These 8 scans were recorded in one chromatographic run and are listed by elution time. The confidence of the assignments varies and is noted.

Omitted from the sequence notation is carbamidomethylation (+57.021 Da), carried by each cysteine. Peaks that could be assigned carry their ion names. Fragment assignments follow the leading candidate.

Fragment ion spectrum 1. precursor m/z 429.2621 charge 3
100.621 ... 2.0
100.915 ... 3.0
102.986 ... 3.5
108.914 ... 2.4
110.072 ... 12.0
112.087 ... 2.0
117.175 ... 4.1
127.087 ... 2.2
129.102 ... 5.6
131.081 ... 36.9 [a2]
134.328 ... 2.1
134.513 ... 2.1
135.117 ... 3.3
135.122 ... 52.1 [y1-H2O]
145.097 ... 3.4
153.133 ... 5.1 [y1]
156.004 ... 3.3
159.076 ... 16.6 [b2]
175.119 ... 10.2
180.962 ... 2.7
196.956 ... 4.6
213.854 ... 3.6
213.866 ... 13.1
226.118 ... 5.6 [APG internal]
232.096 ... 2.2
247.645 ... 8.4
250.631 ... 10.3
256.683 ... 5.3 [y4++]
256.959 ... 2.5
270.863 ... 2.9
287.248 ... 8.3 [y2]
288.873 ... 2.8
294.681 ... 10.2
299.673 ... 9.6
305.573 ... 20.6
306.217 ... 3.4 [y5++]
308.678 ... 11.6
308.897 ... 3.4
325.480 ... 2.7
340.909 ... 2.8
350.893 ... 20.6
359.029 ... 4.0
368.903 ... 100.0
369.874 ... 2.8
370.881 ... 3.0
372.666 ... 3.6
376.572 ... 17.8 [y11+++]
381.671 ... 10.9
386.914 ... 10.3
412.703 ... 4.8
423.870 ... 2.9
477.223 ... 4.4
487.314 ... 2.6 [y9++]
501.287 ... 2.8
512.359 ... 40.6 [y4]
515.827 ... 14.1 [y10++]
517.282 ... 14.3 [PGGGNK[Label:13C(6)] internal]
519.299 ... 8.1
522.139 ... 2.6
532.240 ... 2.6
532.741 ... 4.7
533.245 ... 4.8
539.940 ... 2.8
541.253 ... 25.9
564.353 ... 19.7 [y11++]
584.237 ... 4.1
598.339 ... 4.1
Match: SAPGGGNK[Label:13C(6)]VPQK[Label:13C(6)]K[Label:13C(6)] (99%)
Theoretical neutral mass: 1284.7648 Da
Explained intensity: 37%
Cleavages seen: 7 of 12
Taxon: Mus musculus

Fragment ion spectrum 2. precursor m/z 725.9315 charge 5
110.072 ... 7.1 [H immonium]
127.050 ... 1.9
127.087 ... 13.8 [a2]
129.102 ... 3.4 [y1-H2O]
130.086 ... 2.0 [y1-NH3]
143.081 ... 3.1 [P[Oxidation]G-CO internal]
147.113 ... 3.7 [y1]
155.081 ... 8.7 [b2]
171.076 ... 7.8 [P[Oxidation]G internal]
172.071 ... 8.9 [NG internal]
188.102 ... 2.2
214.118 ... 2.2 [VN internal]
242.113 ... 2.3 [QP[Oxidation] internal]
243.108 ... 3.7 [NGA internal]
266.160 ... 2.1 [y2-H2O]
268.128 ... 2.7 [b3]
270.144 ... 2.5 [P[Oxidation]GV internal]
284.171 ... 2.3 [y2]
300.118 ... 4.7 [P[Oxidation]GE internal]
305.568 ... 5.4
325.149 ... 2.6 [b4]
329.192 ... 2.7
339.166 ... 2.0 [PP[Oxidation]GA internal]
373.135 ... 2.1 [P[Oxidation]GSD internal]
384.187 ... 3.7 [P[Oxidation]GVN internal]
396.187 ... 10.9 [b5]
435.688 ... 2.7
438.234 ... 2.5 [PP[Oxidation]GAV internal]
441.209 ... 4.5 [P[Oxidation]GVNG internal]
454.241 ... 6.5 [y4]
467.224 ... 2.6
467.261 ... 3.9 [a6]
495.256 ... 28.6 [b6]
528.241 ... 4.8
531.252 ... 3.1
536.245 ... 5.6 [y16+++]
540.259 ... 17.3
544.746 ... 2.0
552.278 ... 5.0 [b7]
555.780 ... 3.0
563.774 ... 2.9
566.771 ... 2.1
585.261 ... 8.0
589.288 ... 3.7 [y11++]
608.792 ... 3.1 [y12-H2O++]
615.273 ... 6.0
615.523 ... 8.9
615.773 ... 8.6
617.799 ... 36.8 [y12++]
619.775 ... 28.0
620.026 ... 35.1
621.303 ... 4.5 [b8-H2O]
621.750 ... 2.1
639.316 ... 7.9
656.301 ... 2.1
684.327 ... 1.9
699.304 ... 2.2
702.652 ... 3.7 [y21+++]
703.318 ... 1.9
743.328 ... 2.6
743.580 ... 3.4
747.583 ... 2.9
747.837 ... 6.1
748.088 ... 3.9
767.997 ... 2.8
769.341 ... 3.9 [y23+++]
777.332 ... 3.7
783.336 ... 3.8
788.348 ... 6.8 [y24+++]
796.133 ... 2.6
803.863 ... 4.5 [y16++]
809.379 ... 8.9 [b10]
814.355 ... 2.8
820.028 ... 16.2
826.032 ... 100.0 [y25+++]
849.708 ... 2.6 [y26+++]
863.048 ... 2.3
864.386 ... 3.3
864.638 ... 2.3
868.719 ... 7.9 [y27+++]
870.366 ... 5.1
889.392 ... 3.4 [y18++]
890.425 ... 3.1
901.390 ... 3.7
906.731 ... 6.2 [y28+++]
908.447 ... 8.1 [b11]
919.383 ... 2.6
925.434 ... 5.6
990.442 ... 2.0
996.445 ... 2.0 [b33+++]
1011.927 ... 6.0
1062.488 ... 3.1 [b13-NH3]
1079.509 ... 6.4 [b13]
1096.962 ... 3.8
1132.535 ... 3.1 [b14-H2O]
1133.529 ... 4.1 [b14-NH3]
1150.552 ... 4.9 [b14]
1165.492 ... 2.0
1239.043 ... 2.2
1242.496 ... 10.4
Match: GPP[Oxidation]GAVGSP[Oxidation]GVNGAP[Oxidation]GEAGRDGNP[Oxidation]GSDGPP[Oxidation]GRDGQP[Oxidation]GHK (65%)

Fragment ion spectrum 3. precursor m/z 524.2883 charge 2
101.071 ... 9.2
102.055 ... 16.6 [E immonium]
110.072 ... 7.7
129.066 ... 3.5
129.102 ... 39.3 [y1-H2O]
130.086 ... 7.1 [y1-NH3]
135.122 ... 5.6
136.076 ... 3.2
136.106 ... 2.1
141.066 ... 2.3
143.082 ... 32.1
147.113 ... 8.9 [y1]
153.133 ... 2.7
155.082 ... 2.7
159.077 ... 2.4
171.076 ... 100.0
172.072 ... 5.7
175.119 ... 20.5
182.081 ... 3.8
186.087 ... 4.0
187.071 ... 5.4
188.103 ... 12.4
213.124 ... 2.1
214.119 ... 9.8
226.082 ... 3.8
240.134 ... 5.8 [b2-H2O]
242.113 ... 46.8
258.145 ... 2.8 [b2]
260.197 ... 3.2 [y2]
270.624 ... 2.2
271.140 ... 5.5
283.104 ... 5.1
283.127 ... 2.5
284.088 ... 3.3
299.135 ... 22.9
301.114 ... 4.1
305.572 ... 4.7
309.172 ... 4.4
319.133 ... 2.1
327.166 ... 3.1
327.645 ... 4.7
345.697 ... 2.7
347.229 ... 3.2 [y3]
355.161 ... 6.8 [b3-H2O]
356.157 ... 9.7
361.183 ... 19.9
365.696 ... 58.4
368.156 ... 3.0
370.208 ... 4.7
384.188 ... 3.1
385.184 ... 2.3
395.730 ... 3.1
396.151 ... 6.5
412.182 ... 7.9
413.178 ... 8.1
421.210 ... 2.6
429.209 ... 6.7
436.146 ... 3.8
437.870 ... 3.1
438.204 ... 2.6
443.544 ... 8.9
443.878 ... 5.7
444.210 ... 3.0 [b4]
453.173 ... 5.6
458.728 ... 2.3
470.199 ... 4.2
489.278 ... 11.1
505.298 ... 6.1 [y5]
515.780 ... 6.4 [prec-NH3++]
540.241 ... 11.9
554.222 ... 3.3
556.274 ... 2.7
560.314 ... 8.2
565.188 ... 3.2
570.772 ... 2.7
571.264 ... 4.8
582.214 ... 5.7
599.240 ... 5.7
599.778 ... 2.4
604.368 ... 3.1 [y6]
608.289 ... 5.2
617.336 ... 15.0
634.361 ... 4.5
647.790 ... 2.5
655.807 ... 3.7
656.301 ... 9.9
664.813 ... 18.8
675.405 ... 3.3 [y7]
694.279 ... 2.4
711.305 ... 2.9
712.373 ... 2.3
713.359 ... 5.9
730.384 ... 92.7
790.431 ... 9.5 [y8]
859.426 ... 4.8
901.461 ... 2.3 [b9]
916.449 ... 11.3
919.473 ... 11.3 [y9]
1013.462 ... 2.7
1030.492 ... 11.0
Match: KEDAVSASLK (90%)
Theoretical neutral mass: 1046.5608 Da
Explained intensity: 15%
Cleavages seen: 8 of 9
Taxon: Mus musculus

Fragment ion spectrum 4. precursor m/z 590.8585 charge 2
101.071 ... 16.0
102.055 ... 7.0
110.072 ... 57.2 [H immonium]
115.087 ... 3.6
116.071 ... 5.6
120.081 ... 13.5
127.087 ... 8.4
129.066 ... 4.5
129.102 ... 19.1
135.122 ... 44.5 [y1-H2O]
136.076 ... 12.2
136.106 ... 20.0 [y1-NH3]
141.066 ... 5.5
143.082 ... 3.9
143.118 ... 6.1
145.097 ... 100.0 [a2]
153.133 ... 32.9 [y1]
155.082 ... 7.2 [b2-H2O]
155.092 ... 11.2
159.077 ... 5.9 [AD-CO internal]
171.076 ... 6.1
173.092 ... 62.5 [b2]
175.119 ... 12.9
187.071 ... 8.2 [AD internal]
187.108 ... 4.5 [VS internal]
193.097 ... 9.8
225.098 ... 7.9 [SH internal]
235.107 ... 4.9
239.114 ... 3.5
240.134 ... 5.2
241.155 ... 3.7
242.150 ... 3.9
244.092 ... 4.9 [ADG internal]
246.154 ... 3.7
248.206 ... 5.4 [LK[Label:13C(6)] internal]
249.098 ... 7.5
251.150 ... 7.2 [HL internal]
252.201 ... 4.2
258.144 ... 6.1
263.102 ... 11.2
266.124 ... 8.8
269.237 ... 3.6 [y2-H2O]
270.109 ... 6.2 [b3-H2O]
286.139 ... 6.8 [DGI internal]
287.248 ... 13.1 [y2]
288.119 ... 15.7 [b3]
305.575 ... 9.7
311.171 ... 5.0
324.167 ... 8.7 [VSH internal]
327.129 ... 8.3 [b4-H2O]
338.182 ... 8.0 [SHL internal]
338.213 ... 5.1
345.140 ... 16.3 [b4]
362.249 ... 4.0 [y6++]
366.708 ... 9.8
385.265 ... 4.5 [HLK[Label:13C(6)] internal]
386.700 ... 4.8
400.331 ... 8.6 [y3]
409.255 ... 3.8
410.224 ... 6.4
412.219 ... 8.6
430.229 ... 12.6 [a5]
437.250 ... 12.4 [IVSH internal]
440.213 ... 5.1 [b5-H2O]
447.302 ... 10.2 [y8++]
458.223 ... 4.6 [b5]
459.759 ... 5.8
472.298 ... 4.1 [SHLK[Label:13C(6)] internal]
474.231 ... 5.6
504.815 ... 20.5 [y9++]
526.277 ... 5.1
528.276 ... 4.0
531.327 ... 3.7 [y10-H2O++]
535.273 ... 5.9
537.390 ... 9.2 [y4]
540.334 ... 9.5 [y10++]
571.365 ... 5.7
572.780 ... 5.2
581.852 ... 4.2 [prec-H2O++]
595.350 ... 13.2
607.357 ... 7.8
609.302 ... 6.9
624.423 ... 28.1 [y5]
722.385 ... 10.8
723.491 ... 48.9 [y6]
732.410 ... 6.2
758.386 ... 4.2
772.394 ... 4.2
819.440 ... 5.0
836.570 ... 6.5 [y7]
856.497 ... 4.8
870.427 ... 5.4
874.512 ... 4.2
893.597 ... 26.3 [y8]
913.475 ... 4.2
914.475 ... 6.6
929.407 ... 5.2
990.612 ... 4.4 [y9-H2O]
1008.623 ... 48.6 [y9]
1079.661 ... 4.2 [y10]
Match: TADGIVSHLK[Label:13C(6)]K[Label:13C(6)] (99%)
Theoretical neutral mass: 1179.7014 Da
Explained intensity: 66%
Cleavages seen: 10 of 10
Taxon: Mus musculus

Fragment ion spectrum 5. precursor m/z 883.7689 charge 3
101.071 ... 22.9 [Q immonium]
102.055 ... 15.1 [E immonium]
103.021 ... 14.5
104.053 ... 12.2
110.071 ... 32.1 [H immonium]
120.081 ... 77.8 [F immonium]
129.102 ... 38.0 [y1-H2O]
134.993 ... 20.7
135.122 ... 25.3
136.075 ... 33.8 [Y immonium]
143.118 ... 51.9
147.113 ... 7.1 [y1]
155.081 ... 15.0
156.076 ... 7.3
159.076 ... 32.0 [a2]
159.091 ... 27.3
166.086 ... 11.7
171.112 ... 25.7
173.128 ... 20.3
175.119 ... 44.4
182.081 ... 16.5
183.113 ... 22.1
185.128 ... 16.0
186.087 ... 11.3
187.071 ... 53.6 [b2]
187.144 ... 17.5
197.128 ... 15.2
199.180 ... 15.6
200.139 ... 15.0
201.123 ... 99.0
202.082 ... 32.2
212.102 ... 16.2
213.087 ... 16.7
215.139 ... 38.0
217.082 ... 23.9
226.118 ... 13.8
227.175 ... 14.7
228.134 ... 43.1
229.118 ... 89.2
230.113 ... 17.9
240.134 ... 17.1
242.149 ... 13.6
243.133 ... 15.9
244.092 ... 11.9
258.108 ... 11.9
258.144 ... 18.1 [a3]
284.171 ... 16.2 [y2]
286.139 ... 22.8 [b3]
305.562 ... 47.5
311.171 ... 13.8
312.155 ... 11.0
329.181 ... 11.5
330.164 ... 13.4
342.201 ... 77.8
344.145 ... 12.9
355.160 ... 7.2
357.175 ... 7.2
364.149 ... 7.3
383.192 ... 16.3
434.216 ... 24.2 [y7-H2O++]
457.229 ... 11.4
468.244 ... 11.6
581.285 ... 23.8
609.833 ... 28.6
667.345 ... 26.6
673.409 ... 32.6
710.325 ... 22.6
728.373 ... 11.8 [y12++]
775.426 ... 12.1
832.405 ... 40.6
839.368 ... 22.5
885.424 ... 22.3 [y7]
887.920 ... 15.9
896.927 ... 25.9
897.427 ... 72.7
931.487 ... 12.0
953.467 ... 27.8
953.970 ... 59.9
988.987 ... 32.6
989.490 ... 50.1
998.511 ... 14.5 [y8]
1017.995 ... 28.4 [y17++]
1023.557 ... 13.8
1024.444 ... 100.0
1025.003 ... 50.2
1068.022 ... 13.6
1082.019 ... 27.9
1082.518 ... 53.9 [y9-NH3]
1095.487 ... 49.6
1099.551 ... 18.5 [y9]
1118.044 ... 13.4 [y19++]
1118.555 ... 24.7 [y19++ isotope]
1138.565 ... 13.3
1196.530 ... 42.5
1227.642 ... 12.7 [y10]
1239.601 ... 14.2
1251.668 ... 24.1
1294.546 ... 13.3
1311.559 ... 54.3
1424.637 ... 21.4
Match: GEVQTVTFDTDEVKTLFYGSFHK picked at isotope +1 (98%)
Theoretical neutral mass: 2647.2806 Da
Explained intensity: 22%
Cleavages seen: 11 of 22
Taxon: Mus musculus

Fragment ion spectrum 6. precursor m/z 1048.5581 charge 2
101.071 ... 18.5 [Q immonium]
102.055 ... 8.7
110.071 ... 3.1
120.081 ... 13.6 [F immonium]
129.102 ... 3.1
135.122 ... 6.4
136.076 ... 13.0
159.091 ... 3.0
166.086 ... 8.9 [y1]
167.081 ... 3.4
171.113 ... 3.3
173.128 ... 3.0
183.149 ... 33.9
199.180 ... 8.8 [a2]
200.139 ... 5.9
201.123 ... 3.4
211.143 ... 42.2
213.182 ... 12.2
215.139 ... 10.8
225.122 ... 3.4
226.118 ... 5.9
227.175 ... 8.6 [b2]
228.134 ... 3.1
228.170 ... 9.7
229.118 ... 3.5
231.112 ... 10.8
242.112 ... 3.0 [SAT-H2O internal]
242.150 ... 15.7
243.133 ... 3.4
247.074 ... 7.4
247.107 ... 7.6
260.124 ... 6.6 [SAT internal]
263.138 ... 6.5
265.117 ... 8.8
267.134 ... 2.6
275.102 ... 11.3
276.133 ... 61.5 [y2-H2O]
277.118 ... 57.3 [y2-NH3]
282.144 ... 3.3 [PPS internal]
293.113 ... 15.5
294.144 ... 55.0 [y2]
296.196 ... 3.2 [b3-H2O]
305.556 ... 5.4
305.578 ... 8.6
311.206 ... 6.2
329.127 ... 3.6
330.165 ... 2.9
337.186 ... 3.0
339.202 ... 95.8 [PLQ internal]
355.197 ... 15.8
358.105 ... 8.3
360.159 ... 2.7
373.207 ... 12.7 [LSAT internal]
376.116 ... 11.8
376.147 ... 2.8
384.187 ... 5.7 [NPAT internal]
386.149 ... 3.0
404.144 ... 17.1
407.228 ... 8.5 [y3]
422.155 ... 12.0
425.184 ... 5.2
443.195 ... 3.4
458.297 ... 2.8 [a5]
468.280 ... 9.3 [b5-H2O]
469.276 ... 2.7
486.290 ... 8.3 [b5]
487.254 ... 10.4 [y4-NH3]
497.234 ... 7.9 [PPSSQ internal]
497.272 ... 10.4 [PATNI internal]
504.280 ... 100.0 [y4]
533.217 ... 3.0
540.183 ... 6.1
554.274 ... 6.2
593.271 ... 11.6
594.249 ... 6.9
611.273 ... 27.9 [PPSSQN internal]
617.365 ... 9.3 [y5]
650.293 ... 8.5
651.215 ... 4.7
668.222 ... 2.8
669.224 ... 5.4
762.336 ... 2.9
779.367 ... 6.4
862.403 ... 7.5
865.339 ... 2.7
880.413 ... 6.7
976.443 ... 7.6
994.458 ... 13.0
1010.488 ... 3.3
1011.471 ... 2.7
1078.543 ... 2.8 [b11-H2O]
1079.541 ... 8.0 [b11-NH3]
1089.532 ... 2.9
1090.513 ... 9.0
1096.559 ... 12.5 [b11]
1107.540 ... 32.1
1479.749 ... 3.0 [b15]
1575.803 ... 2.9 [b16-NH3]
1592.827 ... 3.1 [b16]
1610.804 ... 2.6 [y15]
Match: LLSATPPSSQNPATNIPLQF (90%)
Theoretical neutral mass: 2095.0950 Da
Explained intensity: 52%
Cleavages seen: 8 of 19
Taxon: Mus musculus

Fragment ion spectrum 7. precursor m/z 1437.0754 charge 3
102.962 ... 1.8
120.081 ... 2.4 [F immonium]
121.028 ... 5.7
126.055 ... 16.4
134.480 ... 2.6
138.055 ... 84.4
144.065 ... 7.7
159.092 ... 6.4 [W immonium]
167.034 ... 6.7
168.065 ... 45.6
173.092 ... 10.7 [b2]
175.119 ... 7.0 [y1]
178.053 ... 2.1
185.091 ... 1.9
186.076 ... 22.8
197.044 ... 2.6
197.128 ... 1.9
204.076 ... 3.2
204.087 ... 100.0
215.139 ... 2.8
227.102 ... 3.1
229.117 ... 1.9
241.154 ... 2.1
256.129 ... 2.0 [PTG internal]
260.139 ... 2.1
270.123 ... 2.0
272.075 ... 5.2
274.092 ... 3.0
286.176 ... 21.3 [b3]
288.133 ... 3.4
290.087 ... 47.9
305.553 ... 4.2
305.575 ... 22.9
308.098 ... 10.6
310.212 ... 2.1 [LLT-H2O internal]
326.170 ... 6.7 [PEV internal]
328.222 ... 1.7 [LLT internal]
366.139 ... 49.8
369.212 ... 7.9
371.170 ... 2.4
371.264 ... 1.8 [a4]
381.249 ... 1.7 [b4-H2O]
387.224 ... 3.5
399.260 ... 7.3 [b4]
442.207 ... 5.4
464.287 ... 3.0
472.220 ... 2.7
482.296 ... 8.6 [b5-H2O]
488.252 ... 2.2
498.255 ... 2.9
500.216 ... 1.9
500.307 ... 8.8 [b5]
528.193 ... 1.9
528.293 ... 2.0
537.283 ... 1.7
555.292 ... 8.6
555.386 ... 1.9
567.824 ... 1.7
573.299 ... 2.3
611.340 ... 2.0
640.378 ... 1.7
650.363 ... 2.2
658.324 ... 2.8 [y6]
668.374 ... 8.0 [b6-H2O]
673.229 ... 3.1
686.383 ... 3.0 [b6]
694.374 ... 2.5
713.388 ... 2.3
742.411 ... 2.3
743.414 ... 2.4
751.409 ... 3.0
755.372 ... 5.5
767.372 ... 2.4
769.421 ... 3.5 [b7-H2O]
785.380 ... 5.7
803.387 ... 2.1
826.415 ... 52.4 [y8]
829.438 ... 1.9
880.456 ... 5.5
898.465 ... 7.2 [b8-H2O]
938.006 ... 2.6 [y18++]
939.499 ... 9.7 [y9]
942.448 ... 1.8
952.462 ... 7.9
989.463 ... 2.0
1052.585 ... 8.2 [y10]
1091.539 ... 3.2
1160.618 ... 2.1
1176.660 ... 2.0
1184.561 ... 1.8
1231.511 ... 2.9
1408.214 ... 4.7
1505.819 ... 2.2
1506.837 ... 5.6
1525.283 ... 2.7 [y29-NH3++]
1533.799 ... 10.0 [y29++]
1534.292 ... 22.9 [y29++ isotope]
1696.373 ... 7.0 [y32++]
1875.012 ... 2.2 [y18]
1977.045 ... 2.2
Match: TALLTWTEPEVPPTGYLLSFDTPGGQIQEILLPAGTTSHR picked at isotope +2 (90%)
Theoretical neutral mass: 4306.2162 Da
Explained intensity: 28%
Cleavages seen: 13 of 39

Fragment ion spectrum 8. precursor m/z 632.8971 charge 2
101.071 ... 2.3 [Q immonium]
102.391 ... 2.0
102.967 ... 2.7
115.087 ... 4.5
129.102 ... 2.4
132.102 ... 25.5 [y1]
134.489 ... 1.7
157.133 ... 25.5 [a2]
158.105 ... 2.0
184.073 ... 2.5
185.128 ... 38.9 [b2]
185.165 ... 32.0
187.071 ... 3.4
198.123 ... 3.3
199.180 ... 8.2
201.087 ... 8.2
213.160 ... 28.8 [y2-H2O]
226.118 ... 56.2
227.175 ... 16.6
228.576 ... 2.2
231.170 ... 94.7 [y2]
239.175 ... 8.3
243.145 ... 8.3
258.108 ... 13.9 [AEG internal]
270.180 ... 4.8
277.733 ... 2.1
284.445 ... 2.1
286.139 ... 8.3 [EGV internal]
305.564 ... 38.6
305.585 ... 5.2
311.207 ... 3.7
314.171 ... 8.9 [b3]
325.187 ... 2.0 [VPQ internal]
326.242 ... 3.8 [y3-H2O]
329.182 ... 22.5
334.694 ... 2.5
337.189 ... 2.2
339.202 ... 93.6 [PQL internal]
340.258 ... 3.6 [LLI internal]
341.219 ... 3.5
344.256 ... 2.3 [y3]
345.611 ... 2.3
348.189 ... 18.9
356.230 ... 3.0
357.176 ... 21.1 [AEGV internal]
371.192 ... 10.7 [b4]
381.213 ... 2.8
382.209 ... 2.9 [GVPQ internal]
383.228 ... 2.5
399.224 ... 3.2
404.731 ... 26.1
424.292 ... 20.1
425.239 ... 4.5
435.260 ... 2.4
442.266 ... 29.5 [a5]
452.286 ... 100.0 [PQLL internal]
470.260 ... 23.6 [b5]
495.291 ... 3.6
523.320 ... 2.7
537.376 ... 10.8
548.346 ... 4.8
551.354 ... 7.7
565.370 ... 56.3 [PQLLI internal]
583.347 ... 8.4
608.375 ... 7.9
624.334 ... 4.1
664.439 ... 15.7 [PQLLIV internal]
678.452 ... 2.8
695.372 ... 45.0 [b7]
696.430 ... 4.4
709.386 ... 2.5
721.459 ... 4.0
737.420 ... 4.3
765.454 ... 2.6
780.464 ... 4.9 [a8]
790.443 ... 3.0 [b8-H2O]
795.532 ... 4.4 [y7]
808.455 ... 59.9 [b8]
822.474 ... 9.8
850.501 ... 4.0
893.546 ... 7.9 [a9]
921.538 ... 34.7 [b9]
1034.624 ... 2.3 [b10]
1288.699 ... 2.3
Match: IAEGVPQLLIVL (99%)
Theoretical neutral mass: 1263.7802 Da
Explained intensity: 65%
Cleavages seen: 9 of 11
Taxon: Mus musculus

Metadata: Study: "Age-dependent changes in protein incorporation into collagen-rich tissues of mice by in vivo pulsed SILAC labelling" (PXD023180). Source species: Mus musculus. Sample conditions: treatment: pulsed SILAC heavy lysine diet. Proteins were proteolysed with trypsin. Ion dissociation was performed by HCD.